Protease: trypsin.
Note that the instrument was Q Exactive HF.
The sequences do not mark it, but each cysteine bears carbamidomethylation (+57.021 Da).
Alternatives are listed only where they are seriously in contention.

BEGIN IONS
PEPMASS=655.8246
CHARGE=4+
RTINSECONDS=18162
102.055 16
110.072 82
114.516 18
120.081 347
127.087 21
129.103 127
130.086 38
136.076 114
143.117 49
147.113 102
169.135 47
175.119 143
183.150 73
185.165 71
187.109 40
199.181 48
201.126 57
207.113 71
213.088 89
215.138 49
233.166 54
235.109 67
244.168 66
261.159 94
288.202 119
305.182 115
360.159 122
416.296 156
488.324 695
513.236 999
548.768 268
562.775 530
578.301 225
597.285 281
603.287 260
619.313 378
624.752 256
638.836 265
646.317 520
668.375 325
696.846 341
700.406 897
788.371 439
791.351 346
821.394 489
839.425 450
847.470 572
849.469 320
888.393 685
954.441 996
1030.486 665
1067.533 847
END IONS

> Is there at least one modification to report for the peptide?
Yes. What should be reported: oxidation on M8.

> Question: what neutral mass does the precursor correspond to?
Taking the proton mass 1.00728 off the m/z and then multiplying by 4 gives 2619.269 Da.

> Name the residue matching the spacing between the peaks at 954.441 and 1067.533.
Spacing 113.092 -> leucine or isoleucine (L/I), residue mass 113.084.

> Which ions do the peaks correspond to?
954.441 (y8), 700.406 (b6), 1067.533 (y9), 488.324 (b4), 847.470 (b7), 646.317 (y11^2), 821.394 (y7-18), 839.425 (y7), 120.081 (immonium F), 696.846 (y12^2), 597.285 (y5), 129.103 (y1-18), 360.159 (int. PDF), 305.182 (y3), 136.076 (immonium Y), 147.113 (y1), 213.088 (int. PD), 110.072 (immonium H), 207.113 (int. SF-28), 235.109 (int. SF), 201.126 (y2-17), 130.086 (y1-17), 102.055 (immonium E)

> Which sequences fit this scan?
KFVIPDFM[Oxidation]SFTSHIDELYESAK
ID confidence: secure

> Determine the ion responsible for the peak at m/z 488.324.
The ion at m/z 488.324 is b4, corresponding to the first 4 residues (KFVI), charge 1+.

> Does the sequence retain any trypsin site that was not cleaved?
1; cleavage was missed after K1.

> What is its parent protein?
Glutaminase kidney isoform, mitochondrial (GLS, O94925, Homo sapiens), residues 218 to 239.

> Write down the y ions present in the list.
y1, y3, y5, y7, y8, y9, y11 and y12.